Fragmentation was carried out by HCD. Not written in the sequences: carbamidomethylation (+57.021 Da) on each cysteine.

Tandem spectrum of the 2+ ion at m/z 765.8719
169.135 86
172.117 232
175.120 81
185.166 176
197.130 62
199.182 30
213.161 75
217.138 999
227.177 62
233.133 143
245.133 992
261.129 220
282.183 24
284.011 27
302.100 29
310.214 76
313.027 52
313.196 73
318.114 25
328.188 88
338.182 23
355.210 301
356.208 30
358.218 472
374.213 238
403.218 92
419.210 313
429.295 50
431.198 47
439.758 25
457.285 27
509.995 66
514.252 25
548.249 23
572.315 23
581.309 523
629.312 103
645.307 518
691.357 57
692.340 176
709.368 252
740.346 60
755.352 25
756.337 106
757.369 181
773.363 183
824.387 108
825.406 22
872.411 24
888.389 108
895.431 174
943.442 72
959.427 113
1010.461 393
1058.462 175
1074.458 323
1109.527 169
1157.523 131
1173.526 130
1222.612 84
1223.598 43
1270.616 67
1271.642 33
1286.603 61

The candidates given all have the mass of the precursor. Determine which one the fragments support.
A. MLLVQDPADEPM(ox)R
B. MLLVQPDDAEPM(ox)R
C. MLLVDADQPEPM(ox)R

C; MLLVDADQPEPM(ox)R. Matching the b and y ions to the spectrum gives 9 for A, 9 for B and 14 for C.

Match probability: 99%
Marked peaks: y1 175.12 | int. LV-28 185.17 | int. LL-28 199.18 | int. LV 213.16 | a2 217.14 | int. LL 227.18 | b2 245.13 | int. DAD 302.10 | int. LVD 328.19 | y3-64 355.21 | b3 358.22 | y3 419.21 | b4 457.29 | y4 548.25 | b5 572.32 | y5-64 581.31 | y5 645.31 | y6-64 709.37 | y6-18 755.35 | y6-17 756.34 | precursor-17^2 757.37 | y6 773.36 | y7 888.39 | y8-64 895.43 | y8 959.43 | y9-64 1010.46 | y9 1074.46 | y10-64 1109.53 | y10 1173.53 | y11-64 1222.61 | y11 1286.60